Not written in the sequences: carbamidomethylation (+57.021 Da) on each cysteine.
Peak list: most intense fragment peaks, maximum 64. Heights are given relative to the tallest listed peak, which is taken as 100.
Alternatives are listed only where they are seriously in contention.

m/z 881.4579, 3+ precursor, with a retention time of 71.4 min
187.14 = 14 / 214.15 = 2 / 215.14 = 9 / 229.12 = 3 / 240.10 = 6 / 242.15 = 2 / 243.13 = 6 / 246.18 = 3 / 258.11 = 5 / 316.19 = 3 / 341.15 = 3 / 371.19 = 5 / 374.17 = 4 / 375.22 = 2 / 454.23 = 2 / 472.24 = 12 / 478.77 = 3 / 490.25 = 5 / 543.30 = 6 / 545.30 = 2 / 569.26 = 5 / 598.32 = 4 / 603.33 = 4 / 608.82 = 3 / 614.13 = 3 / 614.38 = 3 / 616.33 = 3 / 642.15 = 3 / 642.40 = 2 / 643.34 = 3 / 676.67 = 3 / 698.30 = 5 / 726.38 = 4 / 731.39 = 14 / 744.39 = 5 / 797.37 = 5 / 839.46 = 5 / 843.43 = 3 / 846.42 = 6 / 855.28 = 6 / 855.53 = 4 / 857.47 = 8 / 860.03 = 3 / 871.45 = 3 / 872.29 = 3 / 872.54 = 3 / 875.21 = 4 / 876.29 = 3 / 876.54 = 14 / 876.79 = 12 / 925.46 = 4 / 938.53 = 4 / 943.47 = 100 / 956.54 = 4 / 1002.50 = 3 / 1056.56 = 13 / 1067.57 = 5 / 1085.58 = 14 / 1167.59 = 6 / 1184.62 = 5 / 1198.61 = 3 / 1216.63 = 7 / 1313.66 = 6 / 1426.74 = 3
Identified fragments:
m/z 187.14: a2
m/z 214.15: int QI-CO
m/z 215.14: b2
m/z 229.12: int VE
m/z 240.10: int EQ-H2O
m/z 242.15: int QI
m/z 243.13: int LE
m/z 246.18: y2
m/z 258.11: int EQ
m/z 316.19: b3
m/z 341.15: int PDGA
m/z 371.19: int LEQ
m/z 374.17: int EML
m/z 375.22: y3
m/z 454.23: int QLPD
m/z 472.24: y9++
m/z 490.25: y4
m/z 545.30: b5
m/z 569.26: int PDGALD
m/z 598.32: b6-H2O
m/z 603.33: y5
m/z 616.33: b6
m/z 726.38: b7-H2O
m/z 731.39: y7
m/z 744.39: b7
m/z 839.46: b8-H2O
m/z 846.42: y8
m/z 857.47: b8
m/z 925.46: y9-H2O
m/z 938.53: b9-H2O
m/z 943.47: y9
m/z 956.54: b9
m/z 1056.56: y10
m/z 1067.57: b10-H2O
m/z 1085.58: b10
m/z 1167.59: y11-NH3
m/z 1184.62: y11
m/z 1198.61: b11-H2O
m/z 1216.63: b11
m/z 1313.66: y12
m/z 1426.74: y13
Interpretation: TITTQAQIVEMLEQLPDGALDEVK - 99%
Elemental formula: C114H192N28O41S
Theoretical neutral mass: 2641.3520 Da
Error: -0.1 ppm
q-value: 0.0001
Source protein: Ssr6048 protein (ssr6048, Q6YRV6)
Location: 2-25

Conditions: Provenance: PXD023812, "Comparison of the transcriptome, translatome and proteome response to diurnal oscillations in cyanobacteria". The biological source of the sample is Synechocystis sp. PCC 6803 substr. GT-I. Experimental condition: strain: PCC 6803 substrain GT-I; material: cells; medium: BG-11; setting: turbidostat photobioreactor, artificial day-night light regime, 7% CO2. For digestion, trypsin was used. MS2 spectra: HCD, acquired on Q Exactive HF.